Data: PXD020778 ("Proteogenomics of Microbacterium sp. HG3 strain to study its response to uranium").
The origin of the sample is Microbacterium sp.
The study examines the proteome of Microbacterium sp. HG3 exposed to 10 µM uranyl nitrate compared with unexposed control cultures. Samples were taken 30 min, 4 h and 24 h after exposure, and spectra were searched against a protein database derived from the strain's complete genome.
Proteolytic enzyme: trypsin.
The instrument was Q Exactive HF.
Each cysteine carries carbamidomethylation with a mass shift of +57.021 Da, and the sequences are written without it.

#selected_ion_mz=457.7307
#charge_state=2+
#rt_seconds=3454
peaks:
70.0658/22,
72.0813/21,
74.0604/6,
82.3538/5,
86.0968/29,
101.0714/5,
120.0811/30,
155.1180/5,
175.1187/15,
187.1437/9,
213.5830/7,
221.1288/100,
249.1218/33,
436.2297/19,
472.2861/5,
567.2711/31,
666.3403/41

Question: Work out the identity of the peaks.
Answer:
175.12,y1
436.23,y4
567.27,y5
666.34,y6
249.12,b2
74.06,a1
221.13,a2
72.08,imm(V)
120.08,imm(F)

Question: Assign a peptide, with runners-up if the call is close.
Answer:
1. TFVMFGGR 99%

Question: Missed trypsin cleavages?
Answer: No.